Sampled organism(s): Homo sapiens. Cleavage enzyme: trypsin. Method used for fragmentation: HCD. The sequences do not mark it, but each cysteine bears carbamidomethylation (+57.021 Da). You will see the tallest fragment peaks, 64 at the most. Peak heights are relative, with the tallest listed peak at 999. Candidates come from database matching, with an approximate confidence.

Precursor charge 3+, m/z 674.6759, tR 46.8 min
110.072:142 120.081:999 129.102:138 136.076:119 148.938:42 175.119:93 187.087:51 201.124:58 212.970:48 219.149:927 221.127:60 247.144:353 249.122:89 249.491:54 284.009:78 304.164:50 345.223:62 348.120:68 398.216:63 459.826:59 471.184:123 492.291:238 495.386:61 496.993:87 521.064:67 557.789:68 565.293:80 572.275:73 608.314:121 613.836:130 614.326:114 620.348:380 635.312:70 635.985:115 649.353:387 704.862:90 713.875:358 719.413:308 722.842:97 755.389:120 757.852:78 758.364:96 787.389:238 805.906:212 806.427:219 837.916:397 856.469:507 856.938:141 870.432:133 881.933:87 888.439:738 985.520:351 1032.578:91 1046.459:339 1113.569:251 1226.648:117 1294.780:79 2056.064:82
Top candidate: VFTTM(+15.99)EALQEHVQFGIR - very high, 99%
Mods: oxidation on M5
Formula: C90H140N24O27S
Backbone bonds with an ion: 14 of 16
Order not fixed by the main ion series: V1-F2, G15-I16
Annotated peaks:
ion	m/z
imm F	120.081
a2	219.149
y15++	888.439
y7	856.469
y14++	837.916
y11++	649.353
y5	620.348
y12++	713.875
b2	247.144
y8	985.520
y6	719.413
y9	1113.569
y13++	787.389
y4	492.291
imm H	110.072
y10++	613.836
y13-CH4SO++	755.389
y10	1226.648
y1	175.119
y12-H2O++	704.862
FT internal	249.122
M(+15.99)EA internal	348.120
y3	345.223
FT-CO internal	221.127